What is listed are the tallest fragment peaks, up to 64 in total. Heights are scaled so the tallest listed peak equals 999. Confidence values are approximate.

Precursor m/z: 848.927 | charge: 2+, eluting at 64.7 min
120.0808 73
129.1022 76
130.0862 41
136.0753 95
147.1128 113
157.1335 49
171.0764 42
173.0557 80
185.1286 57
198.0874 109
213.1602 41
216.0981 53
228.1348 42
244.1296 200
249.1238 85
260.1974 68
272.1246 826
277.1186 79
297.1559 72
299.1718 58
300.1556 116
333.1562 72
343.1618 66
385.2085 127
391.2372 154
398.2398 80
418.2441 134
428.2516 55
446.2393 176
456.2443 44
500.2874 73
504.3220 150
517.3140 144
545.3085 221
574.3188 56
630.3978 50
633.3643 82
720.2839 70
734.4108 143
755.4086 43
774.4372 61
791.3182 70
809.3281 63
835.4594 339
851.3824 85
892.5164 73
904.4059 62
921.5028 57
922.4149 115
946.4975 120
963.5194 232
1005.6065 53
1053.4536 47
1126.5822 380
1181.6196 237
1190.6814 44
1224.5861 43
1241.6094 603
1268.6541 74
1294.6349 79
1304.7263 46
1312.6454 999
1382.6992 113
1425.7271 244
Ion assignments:
y11	1312.6454
b3	272.1246
y10	1241.6094
y9	1126.5822
y7	835.4594
y12	1425.7271
y8	963.5194
a3	244.1296
y3	391.2372
y4	504.3220
y6	734.4108
b4	385.2085
y8-17	946.4975
internal IAD	300.1556
y1	147.1128
immonium Y	136.0753
y5	633.3643
b2	173.0557
y11-18	1294.6349
y1-18	129.1022
y2	260.1974
internal IA	185.1286
a5	428.2516
internal IA-28	157.1335
b5	456.2443
y10-17	1224.5861
y1-17	130.0862
internal VI	213.1602
Putative peptide: DGVIADYQTTEIMLK, 0.99
PTMs: none; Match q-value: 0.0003; Observed mass: 1695.839 Da

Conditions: enzyme=trypsin. The peptides were measured on Orbitrap Exploris 480.